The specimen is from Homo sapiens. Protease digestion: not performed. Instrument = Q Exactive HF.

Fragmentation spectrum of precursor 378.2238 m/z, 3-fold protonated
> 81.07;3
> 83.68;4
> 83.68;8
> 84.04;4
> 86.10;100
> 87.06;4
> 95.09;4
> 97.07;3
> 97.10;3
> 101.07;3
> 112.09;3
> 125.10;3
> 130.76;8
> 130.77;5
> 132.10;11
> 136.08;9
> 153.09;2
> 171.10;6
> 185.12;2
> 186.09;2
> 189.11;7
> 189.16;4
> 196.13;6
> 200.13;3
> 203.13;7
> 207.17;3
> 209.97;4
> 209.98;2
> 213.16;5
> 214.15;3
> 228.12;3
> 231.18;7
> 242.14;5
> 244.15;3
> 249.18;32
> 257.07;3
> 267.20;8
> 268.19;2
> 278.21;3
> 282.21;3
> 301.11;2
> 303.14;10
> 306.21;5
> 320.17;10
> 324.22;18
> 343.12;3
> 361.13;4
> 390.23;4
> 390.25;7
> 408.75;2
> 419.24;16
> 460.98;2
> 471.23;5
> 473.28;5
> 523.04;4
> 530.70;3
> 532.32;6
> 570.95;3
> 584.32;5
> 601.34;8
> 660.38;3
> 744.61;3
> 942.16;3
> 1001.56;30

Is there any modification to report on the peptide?
No, nothing to report.

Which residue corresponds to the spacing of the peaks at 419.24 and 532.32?
The spacing comes out at 113.08. That corresponds to leucine or isoleucine (L/I), residue mass 113.08.

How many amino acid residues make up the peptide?
A total of 9 residues.

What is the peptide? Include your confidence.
{"YRVLQRANL": 0.99}

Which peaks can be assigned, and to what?
84.04 → immonium Q-17
86.10 → immonium L/I
87.06 → immonium N
101.07 → immonium Q
112.09 → immonium R-17
132.10 → y1
136.08 → immonium Y
186.09 → AN internal
303.14 → b2-17
320.17 → b2
408.75 → b6^2
419.24 → b3
473.28 → y4
532.32 → b4
584.32 → y5-17
601.34 → y5
660.38 → b5
1001.56 → b8

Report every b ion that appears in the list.
b2, b3, b4, b5, b6 and b8.

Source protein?
NGFI-A-binding protein 2 (NAB2, Q15742), residues 46 to 54.

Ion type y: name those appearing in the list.
y1, y4 and y5.

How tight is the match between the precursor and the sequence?
The calculated value is m/z 378.2244, and the resulting error is -1.5 ppm.